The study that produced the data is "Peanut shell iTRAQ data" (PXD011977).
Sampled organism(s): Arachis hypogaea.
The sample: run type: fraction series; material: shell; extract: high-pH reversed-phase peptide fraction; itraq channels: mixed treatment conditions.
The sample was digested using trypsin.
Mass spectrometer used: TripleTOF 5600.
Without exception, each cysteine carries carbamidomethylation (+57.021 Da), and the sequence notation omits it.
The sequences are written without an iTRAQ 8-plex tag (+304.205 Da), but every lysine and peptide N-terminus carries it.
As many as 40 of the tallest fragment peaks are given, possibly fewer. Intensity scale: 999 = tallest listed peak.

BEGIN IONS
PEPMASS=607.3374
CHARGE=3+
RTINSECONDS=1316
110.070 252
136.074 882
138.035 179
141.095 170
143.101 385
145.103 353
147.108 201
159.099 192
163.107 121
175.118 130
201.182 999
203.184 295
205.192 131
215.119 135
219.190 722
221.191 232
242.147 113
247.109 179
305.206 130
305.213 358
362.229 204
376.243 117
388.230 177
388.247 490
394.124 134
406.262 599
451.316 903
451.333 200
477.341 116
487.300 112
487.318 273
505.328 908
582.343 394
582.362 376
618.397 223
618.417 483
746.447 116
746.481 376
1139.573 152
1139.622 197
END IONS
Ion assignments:
immonium Y	136.074
tag ion	305.213
int. YDD	394.124
b1	406.262
y1	451.316
a2	477.341
b2-H2O	487.318
b2	505.328
y2	582.362
b3	618.417
b4	746.481
b7	1139.573
Peptide: TVLQYDDVMK
Certainty: 99%
Runners-up: none close
PTMs: only the fixed ones
Elemental formula: C67[13C]14H134N18[15N]2O24S
Theoretical neutral mass: 1819.0011 Da
Precursor mass error: -5.9 ppm
Intensity explained: 44%
Cleavages seen: 7 of 9
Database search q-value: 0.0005
Observed mass: 1818.990 Da
Order not fixed by the main ion series: Y5-D7